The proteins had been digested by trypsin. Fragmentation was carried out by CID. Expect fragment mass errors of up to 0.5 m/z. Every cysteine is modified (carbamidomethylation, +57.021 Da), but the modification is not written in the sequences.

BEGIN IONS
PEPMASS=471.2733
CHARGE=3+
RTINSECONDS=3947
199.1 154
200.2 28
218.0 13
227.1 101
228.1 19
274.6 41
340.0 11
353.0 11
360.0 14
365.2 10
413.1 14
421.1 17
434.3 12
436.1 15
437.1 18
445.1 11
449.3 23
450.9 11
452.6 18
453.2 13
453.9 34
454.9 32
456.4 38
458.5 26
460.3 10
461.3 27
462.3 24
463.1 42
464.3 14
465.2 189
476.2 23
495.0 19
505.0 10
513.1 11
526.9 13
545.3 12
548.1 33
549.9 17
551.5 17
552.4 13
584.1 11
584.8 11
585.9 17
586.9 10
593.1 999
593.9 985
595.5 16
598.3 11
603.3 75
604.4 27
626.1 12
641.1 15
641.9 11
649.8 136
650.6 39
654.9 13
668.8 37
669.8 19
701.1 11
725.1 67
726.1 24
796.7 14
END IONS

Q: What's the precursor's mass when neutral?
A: 1410.798 Da, the result of (m/z minus 1.00728) times 3.

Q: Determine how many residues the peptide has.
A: It contains 12 residues.

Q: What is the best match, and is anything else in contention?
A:
- IISFHLDILNAR - confident

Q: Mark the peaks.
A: y8^2 476.2; y10^2 593.1; y11^2 649.8; b2 227.1; b4 461.3; a2 199.1; parent-H2O^3 465.2

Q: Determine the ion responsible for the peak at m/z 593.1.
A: The peak at m/z 593.1 belongs to y10^2, i.e. the last 10 residues (SFHLDILNAR), charge 2+.

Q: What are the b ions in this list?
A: b2 and b4.

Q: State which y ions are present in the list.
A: y8, y10 and y11.